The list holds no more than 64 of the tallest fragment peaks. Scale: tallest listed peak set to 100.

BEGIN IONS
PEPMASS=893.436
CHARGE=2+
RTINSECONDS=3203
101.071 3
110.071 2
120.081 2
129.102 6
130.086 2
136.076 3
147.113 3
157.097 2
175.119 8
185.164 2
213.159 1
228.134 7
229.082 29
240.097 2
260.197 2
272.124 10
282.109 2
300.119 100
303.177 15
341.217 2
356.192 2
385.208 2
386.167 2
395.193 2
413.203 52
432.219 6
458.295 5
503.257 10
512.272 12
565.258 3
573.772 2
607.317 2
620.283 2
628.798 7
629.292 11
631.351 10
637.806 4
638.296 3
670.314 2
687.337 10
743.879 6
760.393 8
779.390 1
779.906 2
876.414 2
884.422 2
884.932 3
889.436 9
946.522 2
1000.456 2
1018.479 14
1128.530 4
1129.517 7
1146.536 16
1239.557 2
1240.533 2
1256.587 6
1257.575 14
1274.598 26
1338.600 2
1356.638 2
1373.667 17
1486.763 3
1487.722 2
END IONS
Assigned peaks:
101.071  imm Q
175.119  y1
185.164  int(LV-28)
213.159  int(LV)
228.134  int(VQ)
229.082  b2
272.124  a3
282.109  b3-18
300.119  b3
303.177  y2
341.217  int(LVQ)
356.192  int(VQQ)
385.208  a4
386.167  int(QQE)
395.193  b4-18
413.203  b4
432.219  y3
503.257  y4
512.272  b5
565.258  y9-17^2+
573.772  y9^2+
628.798  y10-18^2+
629.292  y10-17^2+
631.351  y5
637.806  y10^2+
687.337  y11^2+
743.879  y12^2+
760.393  y6
779.390  y13^2+
884.422  precursor-18^2+
884.932  precursor-18^2+ M+1
889.436  y7
1018.479  y8
1128.530  y9-18
1129.517  y9-17
1146.536  y9
1256.587  y10-18
1257.575  y10-17
1274.598  y10
1356.638  y11-17
1373.667  y11
ID: [+27.9949]-EAALVQQEEEKAEQR, 90%
PTMs: formylation on the N-terminus | Chemical formula: C73H120N22O30 | Calculated monoisotopic mass: 1784.8541 Da | Intensity explained: 89% | Backbone bonds with an ion: 13 of 14 | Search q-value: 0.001 | Organism: Homo sapiens | Neutral mass: 1784.857 Da | Order not fixed by the main ion series: E1-A2

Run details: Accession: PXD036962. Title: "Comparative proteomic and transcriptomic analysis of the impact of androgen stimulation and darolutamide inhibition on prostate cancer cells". Sample organism: Homo sapiens. Conditions of this sample: strain: VCaP; material: prostate cancer cell line. The digest was prepared with trypsin. Mass spectrometer: Q Exactive Plus. Fragmentation method: HCD.